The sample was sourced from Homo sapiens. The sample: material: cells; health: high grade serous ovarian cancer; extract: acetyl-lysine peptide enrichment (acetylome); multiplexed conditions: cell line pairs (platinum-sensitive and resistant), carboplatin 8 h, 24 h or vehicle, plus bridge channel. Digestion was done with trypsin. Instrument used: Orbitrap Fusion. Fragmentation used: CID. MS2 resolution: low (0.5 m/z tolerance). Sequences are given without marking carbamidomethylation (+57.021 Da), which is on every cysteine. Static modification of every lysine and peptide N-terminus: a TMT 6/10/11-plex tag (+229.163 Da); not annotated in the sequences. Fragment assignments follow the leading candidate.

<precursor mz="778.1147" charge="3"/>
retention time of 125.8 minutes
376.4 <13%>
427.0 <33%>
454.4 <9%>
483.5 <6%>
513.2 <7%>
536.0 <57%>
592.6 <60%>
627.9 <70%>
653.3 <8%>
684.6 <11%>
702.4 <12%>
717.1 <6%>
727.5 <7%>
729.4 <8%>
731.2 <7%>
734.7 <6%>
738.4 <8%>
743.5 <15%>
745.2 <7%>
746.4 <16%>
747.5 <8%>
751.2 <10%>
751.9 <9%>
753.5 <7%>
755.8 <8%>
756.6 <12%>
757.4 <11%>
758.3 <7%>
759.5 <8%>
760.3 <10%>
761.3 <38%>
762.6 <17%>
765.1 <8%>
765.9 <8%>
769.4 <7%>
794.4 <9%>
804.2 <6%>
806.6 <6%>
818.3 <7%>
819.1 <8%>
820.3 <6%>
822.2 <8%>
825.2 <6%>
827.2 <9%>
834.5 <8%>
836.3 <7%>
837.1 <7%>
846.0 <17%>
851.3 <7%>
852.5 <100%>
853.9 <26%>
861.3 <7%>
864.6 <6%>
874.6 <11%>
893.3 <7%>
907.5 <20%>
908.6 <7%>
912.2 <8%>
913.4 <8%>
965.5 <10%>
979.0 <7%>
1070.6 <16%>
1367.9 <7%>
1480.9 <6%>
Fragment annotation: 376.4 y1; 427.0 y5^2; 454.4 b5^2; 483.5 y6^2; 513.2 y2; 536.0 b6^2; 592.6 b7^2; 627.9 b8^2; 684.6 b9^2; 738.4 y4-NH3; 794.4 b4; 834.5 y5-H2O; 852.5 y5; 853.9 b12^2; 907.5 b5; 908.6 b5 isotope; 965.5 y6; 1070.6 b6; 1367.9 b9; 1480.9 b10
Possible peptides:
#1 QCLYLYLALLPQNHK	very high
Modified residues: only the fixed ones
Theoretical neutral mass: 2331.3179 Da
Mass error: +1.9 ppm
Backbone bonds with an ion: 10 of 14
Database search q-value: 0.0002
Organism: Homo sapiens
Measured neutral mass: 2331.322 Da
Order taken from the database: Q1-Y4, P11-Q12